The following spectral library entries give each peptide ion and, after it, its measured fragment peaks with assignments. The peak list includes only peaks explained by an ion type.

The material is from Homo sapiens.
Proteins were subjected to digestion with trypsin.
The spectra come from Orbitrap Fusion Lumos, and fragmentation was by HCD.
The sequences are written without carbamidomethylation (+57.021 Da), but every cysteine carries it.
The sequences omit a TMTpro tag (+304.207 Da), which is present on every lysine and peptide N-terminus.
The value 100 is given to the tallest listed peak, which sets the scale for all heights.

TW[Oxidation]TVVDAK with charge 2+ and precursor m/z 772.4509
305.214/32% "tag ion"
378.267/18% "a1"
406.262/100% "b1"
451.320/51% "y1"
522.357/98% "y2"
590.325/5% "b2-H2O"
608.336/20% "b2"
637.384/42% "y3"
681.387/4% "a3"
709.384/29% "b3"
718.441/6% "y4-H2O"
736.452/49% "y4"
763.448/57% "parent-H2O(2+)"
780.457/13% "a4"
790.443/11% "b4-H2O"
808.453/43% "b4"
835.522/24% "y5"
907.520/34% "b5"
936.567/15% "y6"
1004.536/11% "b6-H2O"
1022.548/68% "b6"
1093.582/18% "b7"
1120.633/73% "y7-H2O"
1138.643/16% "y7"
ID confidence: probable, 90%

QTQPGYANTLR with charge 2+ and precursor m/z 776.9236
136.075/5% "Y immonium"
158.092/4% "y1-NH3"
175.118/30% "y1"
271.176/5% "y2-NH3"
287.134/3% "int ANT"
288.203/7% "y2"
305.214/10% "tag ion"
318.144/5% "int PGY"
372.223/4% "y3-NH3"
389.181/5% "int PGYA"
389.250/5% "y3"
405.277/14% "a1"
433.272/47% "b1"
486.267/9% "y4-NH3"
503.224/6% "int PGYAN"
503.293/5% "y4"
506.325/4% "a2"
516.309/3% "b2-H2O"
534.320/25% "b2"
574.330/9% "y5"
604.272/5% "int PGYANT"
634.384/16% "a3"
644.367/9% "b3-H2O"
662.378/71% "b3"
737.393/5% "y6"
767.917/21% "parent-H2O(2+)"
768.411/23% "parent-NH3(2+)"
794.415/6% "y7"
816.453/14% "b5"
874.440/25% "y8-NH3"
891.466/100% "y8"
951.520/7% "a6"
979.515/16% "b6"
1002.501/5% "y9-NH3"
1019.524/25% "y9"
1050.552/11% "b7"
1102.562/3% "y10-H2O"
1120.572/65% "y10"
1164.597/7% "b8"
1265.639/5% "b9"
ID confidence: confident, 99%